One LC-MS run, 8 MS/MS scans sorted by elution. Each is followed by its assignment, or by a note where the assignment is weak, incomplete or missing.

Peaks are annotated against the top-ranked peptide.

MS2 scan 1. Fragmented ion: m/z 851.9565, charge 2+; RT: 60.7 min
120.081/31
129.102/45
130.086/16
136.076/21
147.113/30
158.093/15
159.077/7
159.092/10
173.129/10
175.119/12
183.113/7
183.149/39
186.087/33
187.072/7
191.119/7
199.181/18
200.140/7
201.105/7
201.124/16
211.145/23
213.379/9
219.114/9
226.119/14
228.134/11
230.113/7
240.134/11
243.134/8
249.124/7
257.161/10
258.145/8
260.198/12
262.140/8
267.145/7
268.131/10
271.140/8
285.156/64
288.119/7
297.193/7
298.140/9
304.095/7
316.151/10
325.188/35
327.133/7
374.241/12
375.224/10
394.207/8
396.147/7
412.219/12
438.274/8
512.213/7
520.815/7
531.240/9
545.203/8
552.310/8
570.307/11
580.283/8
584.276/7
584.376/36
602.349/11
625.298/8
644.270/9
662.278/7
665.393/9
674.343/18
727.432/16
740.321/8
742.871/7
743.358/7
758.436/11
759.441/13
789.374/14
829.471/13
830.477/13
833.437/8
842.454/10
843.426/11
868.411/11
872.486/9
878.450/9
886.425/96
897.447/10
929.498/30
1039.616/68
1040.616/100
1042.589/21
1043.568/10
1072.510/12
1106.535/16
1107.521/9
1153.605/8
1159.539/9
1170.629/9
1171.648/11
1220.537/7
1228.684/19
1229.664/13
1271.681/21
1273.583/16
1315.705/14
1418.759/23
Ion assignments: b3 285.156, y1-18 129.102, y5 584.376, int(PIN) 325.188, b2 186.087, imm(F) 120.081, y8 929.498, y1 147.113, y12 1418.759, y9 1042.589, y11 1271.681, y6 727.432, y1-17 130.086, a2 158.093, y3 374.241, y2 260.198, precursor-17(2+) 843.426, a3 257.161, y7 842.454, int(ISD) 316.151, b3-17 268.131, y10 1170.629, int(ISD-18) 298.140, y10-17 1153.605, int(PINL) 438.274, b3-18 267.145
Candidate: NAVFTQISDE[+14.0157]PINLK (90%)

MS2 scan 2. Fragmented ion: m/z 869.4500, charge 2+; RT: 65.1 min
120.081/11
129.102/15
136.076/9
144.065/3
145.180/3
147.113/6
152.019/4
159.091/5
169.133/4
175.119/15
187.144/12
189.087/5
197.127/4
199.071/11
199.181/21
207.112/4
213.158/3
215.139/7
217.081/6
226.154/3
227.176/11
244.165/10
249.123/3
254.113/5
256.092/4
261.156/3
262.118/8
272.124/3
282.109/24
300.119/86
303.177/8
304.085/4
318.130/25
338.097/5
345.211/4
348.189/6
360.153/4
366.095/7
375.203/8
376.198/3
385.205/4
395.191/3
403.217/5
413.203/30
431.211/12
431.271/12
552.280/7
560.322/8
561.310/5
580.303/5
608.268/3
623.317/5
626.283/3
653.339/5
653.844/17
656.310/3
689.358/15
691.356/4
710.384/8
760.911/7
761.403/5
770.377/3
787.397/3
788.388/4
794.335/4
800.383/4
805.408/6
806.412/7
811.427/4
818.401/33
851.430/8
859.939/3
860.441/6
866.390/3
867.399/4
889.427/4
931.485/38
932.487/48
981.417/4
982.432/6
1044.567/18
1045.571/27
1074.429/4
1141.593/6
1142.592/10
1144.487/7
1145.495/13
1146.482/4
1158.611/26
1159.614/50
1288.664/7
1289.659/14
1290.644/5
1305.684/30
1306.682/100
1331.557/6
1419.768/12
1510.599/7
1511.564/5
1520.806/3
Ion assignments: y10+i 1306.682, b3-18 300.119, y9+i 1159.614, y7+i 932.487, y7 931.485, y6 818.401, y10 1305.684, b4-18 413.203, y8+i 1045.571, y9 1158.611, b3 318.130, y8 1044.567, y10(2+)+i 653.844, y5 689.358, y1 175.119, y10-17+i 1289.659, y3 431.271, b4 431.211, imm(F) 120.081, b2-18 199.071, y9-17+i 1142.592, int(IFN) 375.203, y2 303.177, y10-17 1288.664, b7+i 806.412, y9-17 1141.593, b2 217.081, precursor-17(2+)+i 860.441, b7 805.408, a2 189.087, y10(2+) 653.339, a4 403.217, b7-17 788.388, y6-18 800.383, precursor-17(2+) 859.939, b7-18 787.397
Candidate: DTTIFNLIEEEKQR selected as M+2 (95%)

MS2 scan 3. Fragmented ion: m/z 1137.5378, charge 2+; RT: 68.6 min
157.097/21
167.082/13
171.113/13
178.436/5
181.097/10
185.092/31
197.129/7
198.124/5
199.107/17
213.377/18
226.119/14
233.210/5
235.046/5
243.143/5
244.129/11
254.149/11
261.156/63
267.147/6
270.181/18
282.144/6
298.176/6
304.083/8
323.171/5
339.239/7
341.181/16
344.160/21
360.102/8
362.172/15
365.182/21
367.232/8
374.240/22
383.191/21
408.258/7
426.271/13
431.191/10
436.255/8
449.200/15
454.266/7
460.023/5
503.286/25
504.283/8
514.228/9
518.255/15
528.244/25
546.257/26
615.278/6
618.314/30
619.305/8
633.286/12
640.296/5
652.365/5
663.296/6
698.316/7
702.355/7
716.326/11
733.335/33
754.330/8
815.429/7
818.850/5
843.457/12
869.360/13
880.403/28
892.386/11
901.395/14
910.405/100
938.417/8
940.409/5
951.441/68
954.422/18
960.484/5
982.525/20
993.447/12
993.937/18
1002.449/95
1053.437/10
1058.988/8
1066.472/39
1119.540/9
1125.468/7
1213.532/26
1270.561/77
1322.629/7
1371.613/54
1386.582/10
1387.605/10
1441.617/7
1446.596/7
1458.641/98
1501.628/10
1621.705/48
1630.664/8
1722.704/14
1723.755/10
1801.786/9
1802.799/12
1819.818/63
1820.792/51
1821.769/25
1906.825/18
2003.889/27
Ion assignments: y16(2+) 910.405, y13 1458.641, y18(2+) 1002.449, y11 1270.561, y8 951.441, y16 1819.818, y2 261.156, y12 1371.613, y14 1621.705, y9 1066.472, y6 733.335, int(PS) 185.092, y5 618.314, y7 880.403, y18 2003.889, int(PSPTY) 546.257, y10 1213.532, y4 503.286, y3 374.240, int(PTY-18) 344.160, int(PSPT) 383.191, b2 157.097, b3 270.181, y18-17(2+) 993.937, y17 1906.825, int(PT) 199.107, int(SPTY) 449.200, int(PTY) 362.172, y16-18(2+) 901.395, int(GI) 171.113, int(PS-18) 167.082, a5 426.271, y16-17 1802.799, y18-18(2+) 993.447, int(PSPTYS) 633.286, y2-17 244.129, int(PT-18) 181.097, y16-18 1801.786, y19(2+) 1058.988, b5-18 436.255, b4 367.232, int(DDE) 360.102, b5 454.266, b8 815.429, a4 339.239, b13 1322.629, y13-17 1441.617, int(PSP) 282.144, int(IPS) 298.176, b7 652.365
Candidate: VGIPSPTYSTGFDAFDDEINK selected as M+1 (99%)

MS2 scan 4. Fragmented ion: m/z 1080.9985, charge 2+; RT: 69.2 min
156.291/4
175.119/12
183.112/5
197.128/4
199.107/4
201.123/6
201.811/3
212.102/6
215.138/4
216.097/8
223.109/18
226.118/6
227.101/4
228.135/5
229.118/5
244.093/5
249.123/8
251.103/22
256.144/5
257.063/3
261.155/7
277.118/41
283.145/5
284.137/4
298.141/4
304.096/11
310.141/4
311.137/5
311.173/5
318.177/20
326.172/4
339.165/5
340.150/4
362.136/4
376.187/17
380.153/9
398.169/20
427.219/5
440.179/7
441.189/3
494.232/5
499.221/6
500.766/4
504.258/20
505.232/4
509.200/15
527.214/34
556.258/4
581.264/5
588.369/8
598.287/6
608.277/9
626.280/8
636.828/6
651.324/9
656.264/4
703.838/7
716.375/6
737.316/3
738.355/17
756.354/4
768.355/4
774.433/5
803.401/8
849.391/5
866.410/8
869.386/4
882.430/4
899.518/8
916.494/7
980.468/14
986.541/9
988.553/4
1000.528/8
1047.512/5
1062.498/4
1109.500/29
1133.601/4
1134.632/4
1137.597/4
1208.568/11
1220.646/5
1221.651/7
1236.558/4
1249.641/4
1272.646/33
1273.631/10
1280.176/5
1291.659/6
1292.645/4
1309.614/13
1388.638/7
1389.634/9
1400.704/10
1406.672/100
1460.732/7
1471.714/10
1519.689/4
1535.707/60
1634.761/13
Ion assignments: no ion series assigned
Candidate: not identified

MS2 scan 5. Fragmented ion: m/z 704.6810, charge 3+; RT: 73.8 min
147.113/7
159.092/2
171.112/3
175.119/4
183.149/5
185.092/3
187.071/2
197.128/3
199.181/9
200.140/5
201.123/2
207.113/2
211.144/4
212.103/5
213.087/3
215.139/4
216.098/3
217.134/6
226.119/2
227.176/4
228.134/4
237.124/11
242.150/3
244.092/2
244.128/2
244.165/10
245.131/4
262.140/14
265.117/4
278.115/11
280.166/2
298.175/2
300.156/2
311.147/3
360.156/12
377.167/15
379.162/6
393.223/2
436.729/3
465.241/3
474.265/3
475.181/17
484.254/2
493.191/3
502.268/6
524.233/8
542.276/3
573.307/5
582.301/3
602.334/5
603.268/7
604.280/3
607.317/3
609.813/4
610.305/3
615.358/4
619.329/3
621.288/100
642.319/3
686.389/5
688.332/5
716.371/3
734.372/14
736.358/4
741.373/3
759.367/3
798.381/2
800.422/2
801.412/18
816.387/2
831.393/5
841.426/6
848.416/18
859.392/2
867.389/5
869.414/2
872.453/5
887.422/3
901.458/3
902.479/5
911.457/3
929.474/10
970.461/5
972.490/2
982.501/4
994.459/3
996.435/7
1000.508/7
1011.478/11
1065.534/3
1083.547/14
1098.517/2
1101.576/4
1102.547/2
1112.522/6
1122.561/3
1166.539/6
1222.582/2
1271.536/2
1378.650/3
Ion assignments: y7 841.426, y8 970.461, y1 175.119, y5 607.317, y3 393.223, y9 1098.517
Candidate: IKEDAEDIVQESFVDAFR selected as M+1 (65%)

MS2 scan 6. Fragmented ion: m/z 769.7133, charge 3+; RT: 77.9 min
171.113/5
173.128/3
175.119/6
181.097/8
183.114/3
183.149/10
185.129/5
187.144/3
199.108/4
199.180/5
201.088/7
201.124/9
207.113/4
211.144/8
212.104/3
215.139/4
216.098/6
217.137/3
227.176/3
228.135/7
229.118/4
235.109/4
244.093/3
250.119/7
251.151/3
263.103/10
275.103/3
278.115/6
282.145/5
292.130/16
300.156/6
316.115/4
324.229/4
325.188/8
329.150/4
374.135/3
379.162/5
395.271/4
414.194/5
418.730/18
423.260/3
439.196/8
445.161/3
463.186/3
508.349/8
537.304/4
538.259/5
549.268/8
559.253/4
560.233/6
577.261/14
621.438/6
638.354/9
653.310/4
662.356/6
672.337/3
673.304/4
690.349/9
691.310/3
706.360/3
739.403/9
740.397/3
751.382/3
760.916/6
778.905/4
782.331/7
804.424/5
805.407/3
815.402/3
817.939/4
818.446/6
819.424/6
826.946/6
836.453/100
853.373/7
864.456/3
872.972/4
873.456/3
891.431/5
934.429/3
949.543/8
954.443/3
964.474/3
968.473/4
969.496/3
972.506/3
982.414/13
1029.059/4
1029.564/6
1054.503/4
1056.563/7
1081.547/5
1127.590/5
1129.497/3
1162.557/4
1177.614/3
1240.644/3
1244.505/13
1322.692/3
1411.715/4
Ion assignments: y7 836.453, y7(2+) 418.730, b2 292.130, int(PTTNY) 577.261, b8 982.414, b10 1244.505, y5 638.354, int(PTTNYI) 690.349, y6 739.403, y8 949.543, b3 439.196, b7 853.373, b6 782.331, y7-18 818.446, y7-17 819.424, int(PTT) 300.156, int(TNY) 379.162, b4 538.259, int(PTT-18) 282.145, y4 537.304, int(DEA) 316.115, int(LIP) 324.229, int(AEFD) 463.186, b2-17 275.103, y17(3+) 672.337, y3 423.260, b9 1129.497
Candidate: YQFVDEAEFDLIPTTNYIK selected as M+1 (99%)

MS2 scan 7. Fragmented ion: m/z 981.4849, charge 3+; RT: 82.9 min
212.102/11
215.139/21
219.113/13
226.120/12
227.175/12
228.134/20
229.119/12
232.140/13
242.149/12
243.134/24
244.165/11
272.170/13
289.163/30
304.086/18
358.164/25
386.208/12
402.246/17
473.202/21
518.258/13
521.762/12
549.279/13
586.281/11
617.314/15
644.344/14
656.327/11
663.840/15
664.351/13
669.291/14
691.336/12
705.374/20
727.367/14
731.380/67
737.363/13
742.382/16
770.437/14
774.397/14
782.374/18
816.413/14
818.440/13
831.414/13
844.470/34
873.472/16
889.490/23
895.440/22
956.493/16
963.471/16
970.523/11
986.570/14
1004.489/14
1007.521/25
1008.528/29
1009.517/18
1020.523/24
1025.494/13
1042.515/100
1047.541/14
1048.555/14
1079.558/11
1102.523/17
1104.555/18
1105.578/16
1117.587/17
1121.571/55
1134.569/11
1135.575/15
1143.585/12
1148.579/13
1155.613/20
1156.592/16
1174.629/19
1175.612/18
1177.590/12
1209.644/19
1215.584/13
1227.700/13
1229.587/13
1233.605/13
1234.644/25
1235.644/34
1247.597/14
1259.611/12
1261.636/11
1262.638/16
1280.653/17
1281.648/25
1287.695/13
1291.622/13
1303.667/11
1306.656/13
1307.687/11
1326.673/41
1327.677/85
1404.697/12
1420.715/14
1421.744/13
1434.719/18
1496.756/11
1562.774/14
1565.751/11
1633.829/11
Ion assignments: b3 358.164, b2 243.134, a2 215.139, y10 1174.629, y18(2+) 1004.489, y8 986.570, y13 1562.774, y22-18(2+) 1233.605, y14 1633.829, y20(2+) 1134.569
Candidate: LEDVDTFLMTAAAEMQGMQLDLEIKK selected as M+2 (65%)

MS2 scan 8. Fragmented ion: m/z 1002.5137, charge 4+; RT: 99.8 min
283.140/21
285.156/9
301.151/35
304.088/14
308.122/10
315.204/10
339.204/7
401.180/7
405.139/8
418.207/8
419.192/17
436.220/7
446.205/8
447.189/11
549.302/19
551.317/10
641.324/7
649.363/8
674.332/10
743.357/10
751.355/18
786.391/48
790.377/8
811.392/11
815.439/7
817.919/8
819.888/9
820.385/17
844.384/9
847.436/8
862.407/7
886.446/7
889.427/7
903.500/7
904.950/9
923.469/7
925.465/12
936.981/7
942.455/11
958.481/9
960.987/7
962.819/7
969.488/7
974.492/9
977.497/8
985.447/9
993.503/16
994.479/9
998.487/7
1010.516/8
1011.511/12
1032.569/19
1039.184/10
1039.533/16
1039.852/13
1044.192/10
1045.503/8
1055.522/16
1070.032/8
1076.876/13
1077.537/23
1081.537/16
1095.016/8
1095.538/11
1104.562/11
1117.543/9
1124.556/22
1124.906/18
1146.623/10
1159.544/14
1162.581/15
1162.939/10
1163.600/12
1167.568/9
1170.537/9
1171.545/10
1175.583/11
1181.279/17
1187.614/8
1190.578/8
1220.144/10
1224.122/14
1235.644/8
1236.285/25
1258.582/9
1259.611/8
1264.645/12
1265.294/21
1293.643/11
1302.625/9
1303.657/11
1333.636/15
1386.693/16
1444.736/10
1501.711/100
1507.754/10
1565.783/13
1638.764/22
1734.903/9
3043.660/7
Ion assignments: y13 1501.711, y14 1638.764, y5 549.302, y13(2+) 751.355, y14(2+)+i 820.385, b18(2+) 993.503, y9 1055.522, y25(2+) 1386.693, y11 1333.636, y22(2+) 1224.122, y29(3+) 1076.876, y8 942.455, b12-18 1303.657, int(PAYD) 447.189, y7 811.392, y3 315.204, int(SYG) 308.122, y10+i 1171.545, y28(3+) 1039.184, y27(2+) 1507.754, y18(3+) 674.332, y14(2+) 819.888, y10 1170.537, y16(2+) 904.950, b9-18 974.492, y21(2+) 1167.568, y33(4+) 923.469
Candidate: IN[+0.9840]SYGLEITELSTHLQGQLVAVHPAYDLMFDSFAPK selected as M+1 (45%) / INSYGLEITELSTHLQGQLVAVHPAYDLMFDSFAPK selected as M+2 (45%)
Either deamidation, or the instrument picked a heavier isotope.

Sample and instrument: Taxonomy: Maribacter sp. MAR_2009_72. Recorded for this sample: strain: MAR_2009_72 (DSM 29384); material: cells; medium: HaHa_100V with 0.3 g/L casamino acids; treatment: galactose; dose: 2 g/L; time: harvest at OD600 0.25. Proteins were subjected to digestion with trypsin. MS instrument: Q Exactive HF | fragmentation: HCD.